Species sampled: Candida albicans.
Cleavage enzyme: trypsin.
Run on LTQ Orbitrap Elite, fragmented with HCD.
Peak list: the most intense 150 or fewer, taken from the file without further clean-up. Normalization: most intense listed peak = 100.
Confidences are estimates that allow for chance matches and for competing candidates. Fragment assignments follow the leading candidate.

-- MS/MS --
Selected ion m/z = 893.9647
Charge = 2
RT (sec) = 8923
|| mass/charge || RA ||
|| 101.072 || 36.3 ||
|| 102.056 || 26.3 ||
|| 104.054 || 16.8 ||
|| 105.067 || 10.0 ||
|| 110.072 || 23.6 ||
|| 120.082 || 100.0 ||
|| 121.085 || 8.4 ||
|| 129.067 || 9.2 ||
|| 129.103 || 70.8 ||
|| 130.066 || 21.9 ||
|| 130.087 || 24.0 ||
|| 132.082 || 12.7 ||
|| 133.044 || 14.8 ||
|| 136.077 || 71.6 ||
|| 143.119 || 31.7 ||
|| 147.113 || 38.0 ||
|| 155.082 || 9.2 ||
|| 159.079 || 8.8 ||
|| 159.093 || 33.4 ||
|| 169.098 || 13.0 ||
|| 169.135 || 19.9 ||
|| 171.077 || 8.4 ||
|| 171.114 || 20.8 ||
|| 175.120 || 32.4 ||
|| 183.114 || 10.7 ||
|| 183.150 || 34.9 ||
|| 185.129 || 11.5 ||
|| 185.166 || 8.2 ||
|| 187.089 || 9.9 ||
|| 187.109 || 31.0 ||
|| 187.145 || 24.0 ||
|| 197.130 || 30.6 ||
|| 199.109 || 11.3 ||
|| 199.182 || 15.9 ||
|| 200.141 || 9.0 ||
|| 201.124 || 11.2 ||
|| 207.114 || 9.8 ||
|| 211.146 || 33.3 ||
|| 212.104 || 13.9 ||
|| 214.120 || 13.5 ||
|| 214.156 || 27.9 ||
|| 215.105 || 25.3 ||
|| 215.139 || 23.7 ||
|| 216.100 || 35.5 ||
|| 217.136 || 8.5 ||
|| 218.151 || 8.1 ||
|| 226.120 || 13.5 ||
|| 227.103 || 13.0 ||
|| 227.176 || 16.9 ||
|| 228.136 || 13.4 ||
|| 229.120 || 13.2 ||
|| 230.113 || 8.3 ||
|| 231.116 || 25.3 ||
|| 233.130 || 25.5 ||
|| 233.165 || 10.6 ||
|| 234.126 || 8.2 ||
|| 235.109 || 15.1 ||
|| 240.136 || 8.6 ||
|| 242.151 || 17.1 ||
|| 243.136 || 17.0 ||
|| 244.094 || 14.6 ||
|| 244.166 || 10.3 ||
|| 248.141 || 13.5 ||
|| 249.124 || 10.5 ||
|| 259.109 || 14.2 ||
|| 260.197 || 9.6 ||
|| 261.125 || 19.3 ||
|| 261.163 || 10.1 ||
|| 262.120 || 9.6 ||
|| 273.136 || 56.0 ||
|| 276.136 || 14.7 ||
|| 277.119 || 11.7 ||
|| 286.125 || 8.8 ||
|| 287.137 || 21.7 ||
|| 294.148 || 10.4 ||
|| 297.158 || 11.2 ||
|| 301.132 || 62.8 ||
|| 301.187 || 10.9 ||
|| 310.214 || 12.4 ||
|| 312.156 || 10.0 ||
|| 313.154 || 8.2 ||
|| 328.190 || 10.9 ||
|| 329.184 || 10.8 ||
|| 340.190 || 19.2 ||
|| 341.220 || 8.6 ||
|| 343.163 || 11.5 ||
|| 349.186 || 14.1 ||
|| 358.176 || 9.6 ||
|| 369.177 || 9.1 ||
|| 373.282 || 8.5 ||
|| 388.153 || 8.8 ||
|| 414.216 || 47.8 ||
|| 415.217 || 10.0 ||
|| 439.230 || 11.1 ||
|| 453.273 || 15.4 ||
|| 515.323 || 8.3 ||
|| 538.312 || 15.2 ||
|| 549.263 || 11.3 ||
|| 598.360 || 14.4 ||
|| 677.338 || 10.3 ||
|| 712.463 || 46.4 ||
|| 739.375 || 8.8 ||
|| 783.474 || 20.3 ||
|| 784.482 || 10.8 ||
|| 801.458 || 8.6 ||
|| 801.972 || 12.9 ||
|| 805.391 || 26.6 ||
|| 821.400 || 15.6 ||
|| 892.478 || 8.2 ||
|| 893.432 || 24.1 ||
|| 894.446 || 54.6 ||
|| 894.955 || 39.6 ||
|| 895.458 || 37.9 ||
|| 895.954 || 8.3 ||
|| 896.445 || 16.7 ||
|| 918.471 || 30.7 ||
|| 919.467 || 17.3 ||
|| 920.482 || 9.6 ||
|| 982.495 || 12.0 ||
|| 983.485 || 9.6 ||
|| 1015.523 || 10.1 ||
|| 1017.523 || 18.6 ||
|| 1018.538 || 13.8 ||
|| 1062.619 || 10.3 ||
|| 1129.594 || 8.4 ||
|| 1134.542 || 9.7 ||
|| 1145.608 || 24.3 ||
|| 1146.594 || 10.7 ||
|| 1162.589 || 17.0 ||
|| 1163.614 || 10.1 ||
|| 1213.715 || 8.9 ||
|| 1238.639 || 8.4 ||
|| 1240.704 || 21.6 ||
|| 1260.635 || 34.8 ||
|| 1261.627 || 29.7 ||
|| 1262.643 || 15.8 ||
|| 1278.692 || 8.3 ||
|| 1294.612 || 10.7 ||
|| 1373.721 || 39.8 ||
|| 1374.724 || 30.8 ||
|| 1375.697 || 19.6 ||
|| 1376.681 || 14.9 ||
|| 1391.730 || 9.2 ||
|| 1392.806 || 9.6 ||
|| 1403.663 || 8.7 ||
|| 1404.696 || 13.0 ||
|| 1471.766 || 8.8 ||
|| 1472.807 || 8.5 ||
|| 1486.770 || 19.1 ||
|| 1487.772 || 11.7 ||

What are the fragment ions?
- 175.120: y1
- 349.186: y3
- 549.263: y5
- 677.338: y6
- 805.391: y7
- 918.471: y8
- 1017.523: y9
- 1145.608: y10
- 1260.635: y11
- 1373.721: y12
- 1486.770: y13
- 301.132: b2
- 414.216: b3
- 1238.639: b10
- 273.136: a2
- 341.220: internal-QVI
- 343.163: internal-DQV
- 101.072: imm Q
- 102.056: imm E
- 159.093: imm W
- 415.217: b3 13C
- 919.467: y8 13C
- 1261.627: y11 13C
- 1374.724: y12 13C
- 1487.772: y13 13C

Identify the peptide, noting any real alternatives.
- NWILDQVIQQAESSR	high